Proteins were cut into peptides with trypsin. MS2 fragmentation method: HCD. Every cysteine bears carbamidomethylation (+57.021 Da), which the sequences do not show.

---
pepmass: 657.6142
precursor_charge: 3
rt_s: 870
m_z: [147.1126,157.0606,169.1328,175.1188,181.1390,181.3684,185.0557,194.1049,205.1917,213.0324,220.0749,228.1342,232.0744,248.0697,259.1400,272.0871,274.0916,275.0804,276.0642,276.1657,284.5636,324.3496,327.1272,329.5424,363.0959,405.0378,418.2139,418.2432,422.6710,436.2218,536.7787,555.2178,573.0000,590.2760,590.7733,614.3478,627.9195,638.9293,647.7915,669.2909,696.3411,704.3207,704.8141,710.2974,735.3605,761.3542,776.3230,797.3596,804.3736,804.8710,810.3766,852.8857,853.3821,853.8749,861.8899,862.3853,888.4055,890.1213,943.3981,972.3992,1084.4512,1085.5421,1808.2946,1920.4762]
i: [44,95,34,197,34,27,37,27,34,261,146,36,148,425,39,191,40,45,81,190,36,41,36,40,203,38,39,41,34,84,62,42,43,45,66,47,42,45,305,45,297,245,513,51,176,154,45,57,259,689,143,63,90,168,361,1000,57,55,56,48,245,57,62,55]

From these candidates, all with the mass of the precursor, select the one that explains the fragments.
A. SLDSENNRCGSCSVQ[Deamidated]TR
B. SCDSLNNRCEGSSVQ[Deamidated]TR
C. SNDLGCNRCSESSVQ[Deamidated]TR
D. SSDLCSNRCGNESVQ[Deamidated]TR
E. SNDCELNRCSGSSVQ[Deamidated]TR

Selected: B, SCDSLNNRCEGSSVQ[Deamidated]TR. Totals of matched b and y ions: 2 for A, 11 for B, 2 for C, 3 for D and 3 for E.

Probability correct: 0.98
Fragment matches:
175.1188,y1
194.1049,y3-H2O^2
220.0749,a2
228.1342,LN internal
248.0697,b2
259.1400,y2-NH3
276.0642,CD internal
276.1657,y2
363.0959,b3
590.7733,y10^2
647.7915,y11^2
704.8141,y12^2
735.3605,y7
761.3542,y13^2
804.8710,y14^2
853.3821,y15-H2O^2
853.8749,y15-NH3^2
862.3853,y15^2